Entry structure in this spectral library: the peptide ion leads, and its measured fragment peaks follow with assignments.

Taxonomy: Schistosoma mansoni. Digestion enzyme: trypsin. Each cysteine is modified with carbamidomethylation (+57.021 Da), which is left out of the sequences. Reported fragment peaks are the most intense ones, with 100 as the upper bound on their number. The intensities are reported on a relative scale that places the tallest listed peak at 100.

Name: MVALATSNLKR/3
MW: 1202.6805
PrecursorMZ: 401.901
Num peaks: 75
84.044 4
84.081 10 K-NH3 immonium
86.097 73 L/I immonium
87.056 4 N immonium
88.995 1
102.055 4
104.053 44 M immonium
110.071 5
120.081 5
127.087 2
129.102 20
136.076 3
143.082 1
143.118 6 int(VA-CO)
145.097 4 int(AT-CO)
147.113 4
155.081 2 int(AT-H2O)
155.118 2
157.134 56 int(AL-CO)
158.100 45
161.092 1 int(TS-CO)
171.076 2 int(TS-H2O)
171.113 8 int(VA)
173.092 5 int(AT)
173.128 4
175.119 31 y_1
183.113 2
185.129 35 int(AL)
189.087 1 int(TS)
199.144 2
199.180 6
201.123 2
203.121 84 a_2
205.117 1
227.176 2
231.116 12 b_2
256.165 3 int(ALA)
260.197 1
271.177 1
284.197 1 int(VAL)
302.153 4 b_3
303.214 4 y_2
309.190 1 y_5(2+)
375.235 1
386.228 1 y_7-H2O(2+)
387.271 3
393.546 2
393.577 1
395.232 5 y_7(2+)
416.298 4 y_3
486.341 2
513.316 3 y_4-NH3
530.341 12 y_4
547.308 1
578.316 5
582.234 1
587.387 2
599.362 1 y_5-H2O
600.344 2 y_5-NH3
617.373 39 y_5
646.377 2
674.392 2
691.406 1
700.410 2 y_6-H2O
701.400 2 y_6-NH3
702.394 1
718.422 62 y_6
771.446 10 y_7-H2O
771.808 1
772.434 10 y_7-NH3
789.457 100 y_7
902.540 9 y_8
957.471 2
974.587 1
1081.579 1
Confidence: 0.99

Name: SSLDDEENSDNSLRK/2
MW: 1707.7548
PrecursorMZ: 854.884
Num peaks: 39
128.160 4
129.102 7 y_1-H2O
132.241 3
142.282 3
147.076 5 a_2
147.112 3 y_1
147.126 3
149.272 3
170.629 3
173.128 3
175.072 7 b_2
175.119 14
196.895 3
201.123 8
245.077 6
269.623 5
270.145 9 b_3-H2O
288.204 5
294.019 3
399.454 10
399.486 15
562.773 5
569.945 5
617.374 22 y_5
677.552 5
777.352 20
799.339 32
802.477 45
819.432 29 y_7
891.426 7
908.447 100
933.477 33 y_8
1062.511 32 y_9
1191.557 8 y_10
1289.550 11 y_11-NH3
1368.365 10
1421.605 15 y_12
1469.587 12
1597.798 43
Confidence: 0.99

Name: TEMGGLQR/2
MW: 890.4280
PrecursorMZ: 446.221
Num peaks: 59
70.065 8
72.082 2
73.048 4
74.061 18 a_1
84.045 5 E-H2O immonium
84.082 8
86.097 9 L/I immonium
91.058 4
101.071 5 Q immonium
102.056 5 E immonium
104.053 11 M immonium
110.071 4
112.087 1 R-NH3 immonium
129.102 7
136.076 2
140.071 12
141.066 1
147.113 2
149.045 2
158.082 2
158.092 2 y_1-NH3
167.055 3
167.082 4
170.045 2
175.119 12 y_1
185.092 10
186.124 1
198.777 3
203.103 66 a_2
213.087 2 b_2-H2O
228.134 2 int(GGL)
231.097 41 b_2
232.141 2
246.091 3 int(MGG)
268.141 1
269.125 1
286.151 5 y_2-NH3
300.100 1
303.178 5 y_2
317.145 3
331.180 1 y_6(2+)
335.123 13
356.193 1 int(GGLQ)
359.028 6
359.174 1 int(MGGL)
360.028 18
371.145 1
416.262 2 y_3
426.247 3
473.284 8 y_4
513.279 4 y_5-NH3
530.304 68 y_5
644.318 6 y_6-NH3
661.345 100 y_6
664.330 1
678.326 1
772.376 1 y_7-H2O
790.385 3 y_7
807.300 1
Confidence: 0.99

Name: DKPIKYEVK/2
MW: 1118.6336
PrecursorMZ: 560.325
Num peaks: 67
79.873 1
84.045 1 E-H2O immonium
84.081 37 K-NH3 immonium
84.248 1
86.097 3 L/I immonium
96.413 1
99.771 2
101.108 1 K immonium
101.289 1
110.071 1
112.633 2
129.102 95 y_1-H2O
130.087 10 y_1-NH3
136.075 2 Y immonium
147.113 10 y_1
170.615 1
173.449 1
175.120 1
183.149 12 int(PI-CO)
184.108 9
198.124 4
200.111 3
200.121 1
208.108 2
209.092 20
211.144 5 int(PI)
216.213 1
226.118 29 b_2-H2O
227.103 2 b_2-NH3
238.159 1
244.129 4 b_2
246.182 13 y_2
254.149 1
280.166 1
293.113 1 int(YE)
303.507 1
339.239 7 int(KPI)
357.212 3 y_3-H2O
357.946 1
365.605 1
375.222 2 y_3
392.180 2 int(YEV)
394.286 1
409.137 1
421.208 4 int(KYE)
424.326 2
440.242 1
484.293 2
502.303 6 int(PIKY)
511.640 1
520.277 3 y_4-H2O
538.288 13 y_4
542.295 2
562.288 3
631.345 15 int(PIKYE)
642.683 2
666.383 29 y_5
702.412 2
730.415 14 int(PIKYEV)
779.465 12 y_6
852.126 2
858.507 4 y_7-H2O
876.519 100 y_7
961.975 2
1066.869 2
1099.681 2
1102.218 2
Confidence: 0.99

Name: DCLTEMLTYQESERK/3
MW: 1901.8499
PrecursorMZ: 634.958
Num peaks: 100
133.059 47
136.076 33 Y immonium
147.113 6 y_1
157.134 7
159.077 9
159.113 47
175.119 21
185.092 9
185.129 9
187.108 18
187.144 6
197.128 18
203.103 9
207.113 4
214.155 9
215.139 21
216.098 7
217.137 6
219.113 3
219.149 9
231.097 28
241.082 3
242.150 8
243.134 13
246.156 3
247.144 3
248.071 13 a_2
259.039 10
261.090 4
276.065 37 b_2
285.228 4
298.140 12
303.214 4 y_2
313.187 8
314.171 6
315.166 31
317.194 9
318.148 4
326.172 10 int(LTE-H2O)
344.182 5 int(LTE)
362.137 13 int(TEM)
388.230 22
391.196 5
401.729 4
426.272 3
427.256 3
449.240 3
457.212 4
458.238 6
458.273 5
467.101 4
481.279 4
491.247 5
499.288 7
517.274 28
519.289 15 y_4
529.272 10
537.305 3
538.291 3
569.340 8
602.325 21
616.401 3
642.354 4
645.332 18
648.339 14
732.364 40
741.414 4
757.858 5 y_12(2+)
758.372 3 y_6-H2O
759.367 6 y_6-NH3
776.392 32 y_6
791.443 4
811.359 4
816.458 10
819.474 4
828.405 3
829.382 8
846.407 46
855.495 11
887.521 3
912.405 8
930.436 15
939.454 52 y_7
944.515 12
947.457 29
1012.475 8
1022.492 3 y_8-H2O
1023.477 11 y_8-NH3
1025.484 4
1031.475 10
1034.536 3
1040.500 100 y_8
1048.501 35
1144.566 3
1153.584 47 y_9
1161.585 14
1284.627 27 y_10
1414.671 5
1606.785 8
1607.025 4
Confidence: 0.99